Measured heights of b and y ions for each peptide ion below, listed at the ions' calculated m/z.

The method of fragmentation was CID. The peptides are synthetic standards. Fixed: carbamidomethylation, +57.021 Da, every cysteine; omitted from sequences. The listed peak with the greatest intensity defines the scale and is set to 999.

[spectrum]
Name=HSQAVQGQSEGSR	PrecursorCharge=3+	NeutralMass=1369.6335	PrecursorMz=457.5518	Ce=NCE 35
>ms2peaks
    (175.119,69) "y1"
    (212.601,43) "b4(2+)"
    (225.098,24) "b2"
    (262.135,242) "b5(2+)"
    (262.151,242) "y2"
    (268.127,64) "y5(2+)"
    (319.172,115) "y3"
    (326.164,223) "b6(2+)"
    (332.156,59) "y6(2+)"
    (353.157,35) "b3"
    (354.675,183) "b7(2+)"
    (360.667,146) "y7(2+)"
    (418.704,252) "b8(2+)"
    (424.194,260) "b4"
    (424.696,362) "y8(2+)"
    (448.215,999) "y4"
    (462.220,7) "b9(2+)"
    (474.231,56) "y9(2+)"
    (523.262,335) "b5"
    (526.741,98) "b10(2+)"
    (535.247,244) "y5"
    (555.252,77) "b11(2+)"
    (573.779,25) "y11(2+)"
    (598.768,130) "b12(2+)"
    (617.295,28) "y12(2+)"
    (651.321,123) "b6"
    (663.306,40) "y6"
    (708.342,25) "b7"
    (720.327,201) "y7"
    (836.401,29) "b8"
    (848.386,42) "y8"
    (947.454,2) "y9"

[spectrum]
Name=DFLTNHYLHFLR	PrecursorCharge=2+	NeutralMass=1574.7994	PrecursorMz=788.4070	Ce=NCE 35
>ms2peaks
    (263.103,54) "b2"
    (288.203,44) "y2"
    (364.672,4) "b6(2+)"
    (376.187,43) "b3"
    (435.271,165) "y3"
    (446.203,12) "b7(2+)"
    (477.234,32) "b4"
    (493.272,88) "y7(2+)"
    (550.293,105) "y8(2+)"
    (571.275,38) "b9(2+)"
    (572.330,444) "y4"
    (591.277,29) "b5"
    (600.817,202) "y9(2+)"
    (644.809,53) "b10(2+)"
    (657.359,443) "y10(2+)"
    (685.414,298) "y5"
    (701.351,88) "b11(2+)"
    (728.336,153) "b6"
    (730.893,999) "y11(2+)"
    (848.478,434) "y6"
    (891.400,166) "b7"
    (985.537,297) "y7"
    (1004.484,187) "b8"
    (1099.580,185) "y8"
    (1141.542,82) "b9"
    (1200.627,119) "y9"
    (1288.611,52) "b10"
    (1313.711,18) "y10"
    (1401.695,105) "b11"
    (1460.780,1) "y11"

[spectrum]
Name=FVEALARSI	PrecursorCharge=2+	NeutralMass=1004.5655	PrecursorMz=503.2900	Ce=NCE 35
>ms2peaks
    (219.134,642) "y2"
    (247.144,408) "b2"
    (280.182,13) "y5(2+)"
    (375.235,247) "y3"
    (376.187,210) "b3"
    (380.222,52) "y7(2+)"
    (394.227,92) "b7(2+)"
    (429.756,31) "y8(2+)"
    (437.743,175) "b8(2+)"
    (446.272,718) "y4"
    (447.224,349) "b4"
    (559.356,356) "y5"
    (560.308,430) "b5"
    (630.393,369) "y6"
    (631.345,238) "b6"
    (759.436,999) "y7"
    (787.446,403) "b7"
    (858.504,16) "y8"
    (874.478,134) "b8"

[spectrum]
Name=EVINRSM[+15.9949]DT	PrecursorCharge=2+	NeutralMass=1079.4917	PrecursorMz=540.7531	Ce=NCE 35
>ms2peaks
    (229.118,293) "b2"
    (235.092,394) "y2"
    (342.202,80) "b3"
    (350.193,69) "b6(2+)"
    (370.156,8) "y6(2+)"
    (382.128,158) "y3"
    (423.711,51) "b7(2+)"
    (426.698,659) "y7(2+)"
    (456.245,43) "b4"
    (469.160,422) "y4"
    (476.232,23) "y8(2+)"
    (481.224,838) "b8(2+)"
    (612.346,242) "b5"
    (625.261,250) "y5"
    (699.378,89) "b6"
    (739.304,999) "y6"
    (846.414,310) "b7"
    (852.388,546) "y7"
    (961.441,42) "b8"

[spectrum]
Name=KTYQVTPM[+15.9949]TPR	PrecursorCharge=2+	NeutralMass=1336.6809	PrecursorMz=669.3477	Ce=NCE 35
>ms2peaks
    (230.150,36) "b2"
    (272.172,73) "y2"
    (309.157,11) "y5(2+)"
    (359.681,14) "y6(2+)"
    (373.219,49) "y3"
    (393.213,122) "b3"
    (409.215,5) "y7(2+)"
    (473.245,31) "y8(2+)"
    (483.242,8) "b8(2+)"
    (520.255,43) "y4"
    (521.272,44) "b4"
    (582.292,14) "b10(2+)"
    (605.300,59) "y10(2+)"
    (617.308,981) "y5"
    (620.340,350) "b5"
    (718.355,999) "y6"
    (721.388,294) "b6"
    (817.424,737) "y7"
    (818.441,207) "b7"
    (945.482,346) "y8"
    (965.476,37) "b8"
    (1066.524,62) "b9"
    (1108.546,460) "y9"
    (1163.577,16) "b10"
    (1209.593,318) "y10"

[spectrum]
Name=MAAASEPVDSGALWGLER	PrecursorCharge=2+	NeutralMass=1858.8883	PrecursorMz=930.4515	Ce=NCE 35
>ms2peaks
    (274.122,12) "b3"
    (304.162,9) "y2"
    (345.159,20) "b4"
    (417.246,10) "y3"
    (432.191,11) "b5"
    (474.267,169) "y4"
    (552.278,1) "y10(2+)"
    (561.234,118) "b6"
    (650.338,54) "y12(2+)"
    (658.286,11) "b7"
    (660.346,158) "y5"
    (714.859,11) "y13(2+)"
    (757.355,26) "b8"
    (758.376,17) "y14(2+)"
    (773.430,82) "y6"
    (793.894,39) "y15(2+)"
    (829.413,69) "y16(2+)"
    (844.468,27) "y7"
    (864.931,8) "y17(2+)"
    (872.382,48) "b9"
    (901.489,155) "y8"
    (959.414,24) "b10"
    (988.521,97) "y9"
    (1016.435,8) "b11"
    (1087.472,32) "b12"
    (1103.548,129) "y10"
    (1200.557,55) "b13"
    (1202.616,22) "y11"
    (1299.669,999) "y12"
    (1386.636,83) "b14"
    (1428.712,76) "y13"
    (1443.657,15) "b15"
    (1515.744,109) "y14"
    (1556.741,17) "b16"
    (1586.781,16) "y15"
    (1685.784,22) "b17"
    (1728.855,1) "y17"

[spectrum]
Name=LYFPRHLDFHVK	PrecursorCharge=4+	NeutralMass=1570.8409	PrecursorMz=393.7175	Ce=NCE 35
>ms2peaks
    (128.418,1) "y3(3+)"
    (147.113,20) "y1"
    (177.441,1) "y4(3+)"
    (192.124,9) "y3(2+)"
    (246.181,18) "y2"
    (265.658,292) "y4(2+)"
    (272.150,7) "b6(3+)"
    (277.155,96) "b2"
    (299.164,5) "y7(3+)"
    (309.845,3) "b7(3+)"
    (323.171,9) "y5(2+)"
    (339.192,12) "b5(2+)"
    (348.187,23) "b8(3+)"
    (351.198,12) "y8(3+)"
    (379.713,53) "y6(2+)"
    (383.240,11) "y3"
    (383.549,103) "y9(3+)"
    (397.210,1) "b9(3+)"
    (407.722,15) "b6(2+)"
    (424.223,9) "b3"
    (432.572,999) "y10(3+)"
    (442.896,17) "b10(3+)"
    (448.243,6) "y7(2+)"
    (464.264,1) "b7(2+)"
    (475.919,24) "b11(3+)"
    (486.926,690) "y11(3+)"
    (521.777,164) "b8(2+)"
    (530.309,27) "y4"
    (574.820,163) "y9(2+)"
    (645.336,8) "y5"
    (648.354,3) "y10(2+)"
    (663.841,16) "b10(2+)"
    (677.377,3) "b5"
    (713.375,1) "b11(2+)"
    (758.420,4) "y6"
    (895.478,1) "y7"
    (1189.615,1) "b9"

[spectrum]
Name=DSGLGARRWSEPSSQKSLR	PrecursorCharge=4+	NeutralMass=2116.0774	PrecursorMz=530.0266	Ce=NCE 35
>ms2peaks
    (168.448,3) "y4(3+)"
    (175.119,160) "y1"
    (188.121,4) "y3(2+)"
    (203.066,28) "b2"
    (211.134,3) "y5(3+)"
    (240.145,71) "y6(3+)"
    (252.169,59) "y4(2+)"
    (260.088,22) "b3"
    (269.156,14) "y7(3+)"
    (288.203,112) "y2"
    (301.507,2) "y8(3+)"
    (329.169,10) "b7(2+)"
    (333.842,135) "b9(3+)"
    (344.521,10) "y9(3+)"
    (359.714,105) "y6(2+)"
    (373.172,20) "b4"
    (373.532,20) "y10(3+)"
    (375.235,999) "y3"
    (403.230,42) "y7(2+)"
    (407.220,114) "b8(2+)"
    (430.193,78) "b5"
    (435.558,21) "y11(3+)"
    (438.218,38) "b12(3+)"
    (451.756,733) "y8(2+)"
    (467.229,95) "b13(3+)"
    (496.239,10) "b14(3+)"
    (500.260,60) "b9(2+)"
    (501.230,65) "b6"
    (503.330,859) "y4"
    (516.278,18) "y9(2+)"
    (538.925,35) "b15(3+)"
    (543.776,120) "b10(2+)"
    (563.304,21) "y14(3+)"
    (582.312,87) "y15(3+)"
    (608.297,866) "b11(2+)"
    (610.634,133) "b17(3+)"
    (620.006,53) "y16(3+)"
    (631.389,178) "y5"
    (648.329,95) "b18(3+)"
    (652.833,82) "y11(2+)"
    (656.823,95) "b12(2+)"
    (657.331,112) "b7"
    (668.024,77) "y18(3+)"
    (700.339,665) "b13(2+)"
    (718.421,108) "y6"
    (730.884,34) "y12(2+)"
    (743.855,385) "b14(2+)"
    (805.453,39) "y7"
    (807.885,754) "b15(2+)"
    (808.934,240) "y13(2+)"
    (813.433,6) "b8"
    (844.453,1) "y14(2+)"
    (871.932,23) "b16(2+)"
    (872.964,28) "y15(2+)"
    (902.505,26) "y8"
    (915.448,10) "b17(2+)"
    (929.506,25) "y16(2+)"
    (971.990,1) "b18(2+)"
    (999.512,1) "b9"
    (1001.532,1) "y18(2+)"
    (1031.548,3) "y9"
    (1086.544,1) "b10"
    (1118.580,2) "y10"
    (1215.587,2) "b11"
    (1304.659,1) "y11"
    (1399.671,1) "b13"

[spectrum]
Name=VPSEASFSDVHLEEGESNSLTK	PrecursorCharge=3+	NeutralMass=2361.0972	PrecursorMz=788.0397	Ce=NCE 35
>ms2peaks
    (248.160,14) "y2"
    (284.160,7) "b3"
    (361.245,5) "y3"
    (413.203,29) "b4"
    (418.211,1) "y8(2+)"
    (448.277,17) "y4"
    (484.240,40) "b5"
    (547.254,1) "y10(2+)"
    (562.320,20) "y5"
    (571.272,15) "b6"
    (578.767,146) "b11(2+)"
    (603.796,11) "y11(2+)"
    (635.309,95) "b12(2+)"
    (649.352,77) "y6"
    (672.326,164) "y12(2+)"
    (699.830,156) "b13(2+)"
    (718.341,34) "b7"
    (721.860,999) "y13(2+)"
    (764.352,149) "b14(2+)"
    (778.394,54) "y7"
    (779.373,63) "y14(2+)"
    (805.373,16) "b8"
    (822.889,97) "y15(2+)"
    (835.416,183) "y8"
    (857.384,61) "b16(2+)"
    (896.423,189) "y16(2+)"
    (900.900,13) "b17(2+)"
    (920.400,384) "b9"
    (939.939,472) "y17(2+)"
    (957.921,11) "b18(2+)"
    (964.458,155) "y9"
    (975.458,414) "y18(2+)"
    (1001.437,41) "b19(2+)"
    (1019.468,64) "b10"
    (1039.979,173) "y19(2+)"
    (1057.979,22) "b20(2+)"
    (1083.495,699) "y20(2+)"
    (1093.501,247) "y10"
    (1108.503,14) "b21(2+)"
    (1132.022,142) "y21(2+)"
    (1156.527,17) "b11"
    (1206.585,186) "y11"
    (1269.611,2) "b12"
    (1343.644,32) "y12"
    (1398.654,3) "b13"
    (1442.712,10) "y13"
    (1527.696,2) "b14"
    (1557.739,2) "y14"
    (1584.718,1) "b15"
    (1644.771,4) "y15"
    (1713.760,1) "b16"
    (1800.792,1) "b17"
    (1878.872,1) "y17"

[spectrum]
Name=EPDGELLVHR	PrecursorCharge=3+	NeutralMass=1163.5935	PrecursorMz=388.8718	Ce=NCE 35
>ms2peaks
    (156.593,31) "y2(2+)"
    (175.119,34) "y1"
    (206.127,98) "y3(2+)"
    (227.103,27) "b2"
    (262.669,999) "y4(2+)"
    (312.178,71) "y2"
    (319.211,42) "y5(2+)"
    (342.130,4) "b3"
    (399.151,2) "b4"
    (411.246,141) "y3"
    (524.330,40) "y4"
    (528.194,14) "b5"
    (637.414,11) "y5"
    (641.278,5) "b6"
    (754.362,3) "b7"
    (766.457,1) "y6"

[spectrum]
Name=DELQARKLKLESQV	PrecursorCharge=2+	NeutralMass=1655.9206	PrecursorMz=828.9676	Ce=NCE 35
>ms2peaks
    (245.077,26) "b2"
    (246.145,7) "y2"
    (333.177,39) "y3"
    (358.161,30) "b3"
    (421.230,3) "b7(2+)"
    (462.219,19) "y4"
    (477.772,12) "b8(2+)"
    (486.219,23) "b4"
    (541.819,65) "b9(2+)"
    (550.843,14) "y9(2+)"
    (557.257,57) "b5"
    (575.304,76) "y5"
    (586.362,50) "y10(2+)"
    (598.362,81) "b10(2+)"
    (650.391,32) "y11(2+)"
    (662.883,486) "b11(2+)"
    (703.398,298) "y6"
    (706.933,498) "y12(2+)"
    (713.358,170) "b6"
    (770.428,999) "b13(2+)"
    (771.454,766) "y13(2+)"
    (816.483,66) "y7"
    (841.453,128) "b7"
    (944.578,67) "y8"
    (954.537,317) "b8"
    (1082.632,488) "b9"
    (1100.679,49) "y9"
    (1171.716,71) "y10"
    (1195.716,258) "b10"
    (1299.774,25) "y11"
    (1324.758,128) "b11"
    (1411.790,32) "b12"
    (1412.858,15) "y12"
    (1539.849,1) "b13"

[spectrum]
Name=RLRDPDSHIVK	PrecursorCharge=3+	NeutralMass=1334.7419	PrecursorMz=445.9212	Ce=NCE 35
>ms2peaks
    (147.113,87) "y1"
    (180.136,1) "y3(2+)"
    (213.650,66) "b3(2+)"
    (246.181,70) "y2"
    (270.192,29) "b2"
    (271.164,999) "b4(2+)"
    (292.182,8) "y5(2+)"
    (319.690,7) "b5(2+)"
    (359.265,24) "y3"
    (377.204,332) "b6(2+)"
    (398.222,57) "y7(2+)"
    (420.720,32) "b7(2+)"
    (455.735,5) "y8(2+)"
    (489.249,600) "b8(2+)"
    (496.324,9) "y4"
    (533.786,7) "y9(2+)"
    (541.320,79) "b4"
    (545.791,584) "b9(2+)"
    (583.356,116) "y5"
    (590.328,7) "y10(2+)"
    (595.325,910) "b10(2+)"
    (698.383,3) "y6"
    (753.400,33) "b6"
    (795.436,257) "y7"
    (840.432,1) "b7"
    (910.463,1) "y8"
    (977.491,3) "b8"
    (1090.575,1) "b9"